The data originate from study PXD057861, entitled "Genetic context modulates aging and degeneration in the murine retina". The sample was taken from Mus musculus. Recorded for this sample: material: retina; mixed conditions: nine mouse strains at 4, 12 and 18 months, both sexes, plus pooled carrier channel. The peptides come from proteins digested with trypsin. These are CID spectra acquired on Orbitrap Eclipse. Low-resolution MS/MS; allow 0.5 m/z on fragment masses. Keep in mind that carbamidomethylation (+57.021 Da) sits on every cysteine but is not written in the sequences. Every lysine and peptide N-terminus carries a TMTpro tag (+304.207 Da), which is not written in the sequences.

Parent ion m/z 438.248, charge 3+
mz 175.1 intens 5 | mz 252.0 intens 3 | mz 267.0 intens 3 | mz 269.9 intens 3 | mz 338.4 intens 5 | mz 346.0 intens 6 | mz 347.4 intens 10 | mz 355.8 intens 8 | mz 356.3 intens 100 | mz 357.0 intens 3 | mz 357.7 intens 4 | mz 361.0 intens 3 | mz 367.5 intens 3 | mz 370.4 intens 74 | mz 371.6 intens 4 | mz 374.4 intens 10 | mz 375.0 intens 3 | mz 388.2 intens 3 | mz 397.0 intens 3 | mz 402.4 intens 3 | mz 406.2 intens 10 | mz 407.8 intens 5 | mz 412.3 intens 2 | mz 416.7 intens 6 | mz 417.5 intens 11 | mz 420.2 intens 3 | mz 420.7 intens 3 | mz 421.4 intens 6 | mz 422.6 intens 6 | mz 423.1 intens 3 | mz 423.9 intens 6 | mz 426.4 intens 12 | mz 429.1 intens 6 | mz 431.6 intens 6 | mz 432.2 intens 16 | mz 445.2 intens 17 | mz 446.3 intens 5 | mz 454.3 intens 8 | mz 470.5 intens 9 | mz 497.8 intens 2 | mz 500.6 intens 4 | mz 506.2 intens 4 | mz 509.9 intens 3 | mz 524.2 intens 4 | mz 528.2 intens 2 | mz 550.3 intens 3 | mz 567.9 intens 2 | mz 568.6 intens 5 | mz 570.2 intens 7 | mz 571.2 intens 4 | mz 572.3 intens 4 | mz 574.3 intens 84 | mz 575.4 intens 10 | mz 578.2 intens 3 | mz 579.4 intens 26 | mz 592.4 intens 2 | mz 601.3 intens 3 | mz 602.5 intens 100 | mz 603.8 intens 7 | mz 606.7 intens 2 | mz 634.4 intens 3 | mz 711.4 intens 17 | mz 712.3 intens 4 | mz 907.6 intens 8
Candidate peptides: {"TPVHEAAQR": "confident"}
Explained intensity: 66%
Cleavages seen: 6 of 8
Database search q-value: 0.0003
Protein match: Ankyrin repeat and SOCS box protein 13 (Asb13, Q8VBX0)
Residues: 21-29
Protein's organism: Mus musculus
Neutral mass: 1311.722 Da
Marked peaks:
mz 175.1 intens 5 = y1 | mz 252.0 intens 3 = ? | mz 267.0 intens 3 = ? | mz 269.9 intens 3 = ? | mz 338.4 intens 5 = ? | mz 346.0 intens 6 = ? | mz 347.4 intens 10 = y6-H2O(2+) | mz 355.8 intens 8 = ? | mz 356.3 intens 100 = y6(2+) | mz 357.0 intens 3 = ? | mz 357.7 intens 4 = ? | mz 361.0 intens 3 = ? | mz 367.5 intens 3 = ? | mz 370.4 intens 74 = b4(2+) | mz 371.6 intens 4 = ? | mz 374.4 intens 10 = y3 | mz 375.0 intens 3 = ? | mz 388.2 intens 3 = ? | mz 397.0 intens 3 = ? | mz 402.4 intens 3 = ? | mz 406.2 intens 10 = b1 | mz 407.8 intens 5 = ? | mz 412.3 intens 2 = ? | mz 416.7 intens 6 = ? | mz 417.5 intens 11 = ? | mz 420.2 intens 3 = ? | mz 420.7 intens 3 = ? | mz 421.4 intens 6 = ? | mz 422.6 intens 6 = ? | mz 423.1 intens 3 = ? | mz 423.9 intens 6 = ? | mz 426.4 intens 12 = ? | mz 429.1 intens 6 = ? | mz 431.6 intens 6 = ? | mz 432.2 intens 16 = ? | mz 445.2 intens 17 = y4 | mz 446.3 intens 5 = y4+i | mz 454.3 intens 8 = y8(2+) | mz 470.5 intens 9 = b6(2+) | mz 497.8 intens 2 = ? | mz 500.6 intens 4 = ? | mz 506.2 intens 4 = ? | mz 509.9 intens 3 = ? | mz 524.2 intens 4 = ? | mz 528.2 intens 2 = ? | mz 550.3 intens 3 = ? | mz 567.9 intens 2 = ? | mz 568.6 intens 5 = ? | mz 570.2 intens 7 = ? | mz 571.2 intens 4 = ? | mz 572.3 intens 4 = ? | mz 574.3 intens 84 = y5 | mz 575.4 intens 10 = y5+i | mz 578.2 intens 3 = ? | mz 579.4 intens 26 = ? | mz 592.4 intens 2 = ? | mz 601.3 intens 3 = ? | mz 602.5 intens 100 = b3 | mz 603.8 intens 7 = ? | mz 606.7 intens 2 = ? | mz 634.4 intens 3 = ? | mz 711.4 intens 17 = y6 | mz 712.3 intens 4 = y6+i | mz 907.6 intens 8 = y8